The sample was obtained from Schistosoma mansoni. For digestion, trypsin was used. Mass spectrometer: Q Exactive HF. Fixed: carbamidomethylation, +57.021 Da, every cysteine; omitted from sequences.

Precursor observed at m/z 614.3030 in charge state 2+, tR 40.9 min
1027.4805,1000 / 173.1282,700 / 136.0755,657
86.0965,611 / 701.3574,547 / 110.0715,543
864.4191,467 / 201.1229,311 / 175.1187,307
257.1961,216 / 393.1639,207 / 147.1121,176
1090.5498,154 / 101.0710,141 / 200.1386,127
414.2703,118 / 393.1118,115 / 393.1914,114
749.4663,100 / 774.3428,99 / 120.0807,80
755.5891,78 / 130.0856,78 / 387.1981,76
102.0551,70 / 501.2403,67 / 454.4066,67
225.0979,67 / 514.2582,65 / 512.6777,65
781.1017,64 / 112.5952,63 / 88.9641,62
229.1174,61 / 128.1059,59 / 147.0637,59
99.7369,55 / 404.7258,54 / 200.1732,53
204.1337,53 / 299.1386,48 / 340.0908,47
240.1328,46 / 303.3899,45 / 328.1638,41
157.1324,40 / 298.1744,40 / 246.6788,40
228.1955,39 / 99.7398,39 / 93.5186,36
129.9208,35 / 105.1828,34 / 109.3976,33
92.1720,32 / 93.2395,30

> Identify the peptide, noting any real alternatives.
TVYYSINPDR
Posterior probability: 99%

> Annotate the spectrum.
m/z 86.0965: imm(L/I)
m/z 136.0755: imm(Y)
m/z 173.1282: a2
m/z 175.1187: y1
m/z 201.1229: b2
m/z 387.1981: y3
m/z 501.2403: y4
m/z 701.3574: y6
m/z 864.4191: y7
m/z 1027.4805: y8